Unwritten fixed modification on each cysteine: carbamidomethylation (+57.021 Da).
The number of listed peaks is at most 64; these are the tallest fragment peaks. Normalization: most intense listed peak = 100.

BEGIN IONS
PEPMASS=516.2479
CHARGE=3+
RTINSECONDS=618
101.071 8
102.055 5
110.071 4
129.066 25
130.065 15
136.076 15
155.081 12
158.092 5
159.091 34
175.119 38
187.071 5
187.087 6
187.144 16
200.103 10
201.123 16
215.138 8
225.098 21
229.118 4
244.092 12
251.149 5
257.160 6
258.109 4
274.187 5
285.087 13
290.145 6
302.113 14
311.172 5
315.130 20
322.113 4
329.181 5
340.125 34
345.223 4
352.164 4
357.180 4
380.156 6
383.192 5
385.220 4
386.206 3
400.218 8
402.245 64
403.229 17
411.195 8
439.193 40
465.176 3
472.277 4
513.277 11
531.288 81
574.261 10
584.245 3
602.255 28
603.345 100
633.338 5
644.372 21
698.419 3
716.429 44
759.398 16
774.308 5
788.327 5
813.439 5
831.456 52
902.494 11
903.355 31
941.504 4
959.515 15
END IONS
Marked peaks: 175.119 (y(1) +R); 274.187 (y(2) +V); 345.223 (y(3) +A); 402.245 (y(4) +G); 531.288 (y(5) +E); 644.372 (y(6) +I); 759.398 (y(7) +D); 225.098 (b(2) +SH); 340.125 (b(3) +D); 439.193 (b(4) +V); 602.255 (b(5) +Y); 903.355 (b(7) +WD); 158.092 (y(1)-NH3); 257.160 (y(2)-NH3); 385.220 (y(4)-NH3); 513.277 (y(5)-H2O); 322.113 (b(3)-H2O); 584.245 (b(5)-H2O); 411.195 (a(4)); 574.261 (a(5)); 187.071 (internal EG); 201.123 (internal DI-CO); 229.118 (internal DI); 258.109 (internal EGA); 302.113 (internal WD); 465.176 (internal YWD); 102.055 (imm(E)); 110.071 (imm(H)); 136.076 (imm(Y)); 159.091 (imm(W))
Shortlist:
1. SHDVYWDIEGAVR (confidence 99%)
Monoisotopic mass: 1545.7212 Da | Intensity explained: 53% | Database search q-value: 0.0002 | Measured neutral mass: 1545.722 Da
Likely also present: AGADLSLLDR, 2+, precursor 515.78. Ions: 129.066 (b(2)); 200.103 (b(3)); 290.145 (y(2)); 315.130 (b(4)); 403.229 (y(3)); 603.345 (y(5)); 716.429 (y(6)); 831.456 (y(7)); 902.494 (y(8)); 959.515 (y(9))

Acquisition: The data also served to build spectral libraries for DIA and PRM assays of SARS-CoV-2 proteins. Digestion was done with trypsin. Mass spectrometer used: Orbitrap Fusion Lumos.